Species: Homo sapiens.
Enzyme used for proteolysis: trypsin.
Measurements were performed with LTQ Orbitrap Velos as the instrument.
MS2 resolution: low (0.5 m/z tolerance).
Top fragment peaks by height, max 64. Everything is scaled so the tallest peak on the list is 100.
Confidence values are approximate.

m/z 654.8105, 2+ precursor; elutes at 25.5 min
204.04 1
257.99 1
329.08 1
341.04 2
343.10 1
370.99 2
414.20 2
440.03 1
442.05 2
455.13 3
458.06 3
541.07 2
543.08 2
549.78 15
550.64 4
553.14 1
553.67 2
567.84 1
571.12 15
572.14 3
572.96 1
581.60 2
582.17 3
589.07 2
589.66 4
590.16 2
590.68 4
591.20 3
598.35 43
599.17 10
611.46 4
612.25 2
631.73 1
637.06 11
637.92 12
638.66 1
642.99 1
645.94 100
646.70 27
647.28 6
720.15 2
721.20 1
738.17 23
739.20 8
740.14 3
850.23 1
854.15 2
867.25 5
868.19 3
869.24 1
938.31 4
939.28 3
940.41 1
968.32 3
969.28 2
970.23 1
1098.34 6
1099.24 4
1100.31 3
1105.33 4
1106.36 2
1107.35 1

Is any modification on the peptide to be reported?
No modification to report.

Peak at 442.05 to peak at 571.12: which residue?
gap=129.07; residue=glutamate (E); residue mass=129.04

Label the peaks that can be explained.
645.94 = prec-H2O++ | 598.35 = y11++ | 738.17 = y6 | 571.12 = b6 | 549.78 = y10++ | 739.20 = y6 iso1 | 1098.34 = y10 | 867.25 = y7 | 1099.24 = y10 iso1 | 938.31 = y8 | 1105.33 = b10 | 572.14 = b6 iso1 | 455.13 = y4 | 868.19 = y7 iso1 | 939.28 = y8 iso1 | 968.32 = b9 | 442.05 = b5 | 341.04 = y3 | 969.28 = b9 iso1 | 1106.36 = b10 iso1 | 204.04 = y2

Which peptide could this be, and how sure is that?
LPGCAEPWNHGK
Certainty: 0.99

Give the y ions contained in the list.
y2, y3, y4, y6, y7, y8, y10 and y11.

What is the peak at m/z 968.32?
m/z 968.32 represents b9, namely the first 9 residues (LPGCAEPWN), charge 1+.

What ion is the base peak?
Ion prec-H2O++ is the peak at m/z 645.94: the whole peptide after loss of water.